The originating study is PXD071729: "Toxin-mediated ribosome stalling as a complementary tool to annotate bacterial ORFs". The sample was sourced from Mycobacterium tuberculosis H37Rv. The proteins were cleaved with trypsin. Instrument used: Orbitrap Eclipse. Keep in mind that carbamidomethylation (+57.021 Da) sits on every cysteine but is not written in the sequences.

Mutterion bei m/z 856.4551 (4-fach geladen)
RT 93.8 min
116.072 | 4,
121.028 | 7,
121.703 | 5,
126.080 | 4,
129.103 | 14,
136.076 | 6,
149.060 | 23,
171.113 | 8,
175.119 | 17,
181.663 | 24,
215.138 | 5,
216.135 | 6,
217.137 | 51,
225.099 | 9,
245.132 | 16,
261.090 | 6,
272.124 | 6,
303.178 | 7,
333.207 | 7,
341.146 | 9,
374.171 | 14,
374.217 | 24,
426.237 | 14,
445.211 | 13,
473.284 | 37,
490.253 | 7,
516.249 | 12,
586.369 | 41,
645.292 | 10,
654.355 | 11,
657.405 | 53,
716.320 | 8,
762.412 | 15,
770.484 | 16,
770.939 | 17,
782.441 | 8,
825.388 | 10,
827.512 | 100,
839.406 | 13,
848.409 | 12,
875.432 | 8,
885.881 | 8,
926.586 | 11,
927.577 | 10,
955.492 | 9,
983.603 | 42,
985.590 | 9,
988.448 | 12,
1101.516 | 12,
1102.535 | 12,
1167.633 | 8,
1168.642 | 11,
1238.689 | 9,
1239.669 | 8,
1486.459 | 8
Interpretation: MIEAAEASGQLKPGGTIVEPTSGNTGVGLALVAQR
Estimated confidence: very high
Formula: C146H248N42O50S | Monoisotopic mass: 3421.7875 Da | Matched intensity: 67% | Backbone bonds with an ion: 19 of 34 | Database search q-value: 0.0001 | Protein match: Probable cystathionine beta-synthase Rv1077 (cbs, P9WP51) | Protein positions: 51-85
Peak identities:
internal-GL	171.11
y1	175.12
internal-TI	215.14
a2	217.14
b2	245.13
internal-EAA	272.12
y2	303.18
b3	374.17
y3	374.22
internal-PGGTI	426.24
b4	445.21
y4	473.28
b5	516.25
y5	586.37
b6	645.29
y6	657.41
b7	716.32
y16-NH3^2	762.41
y7	770.48
y16^2	770.94
y8	827.51
y9	926.59
y10	983.60
b10	988.45
b11	1101.52
y13-NH3	1238.69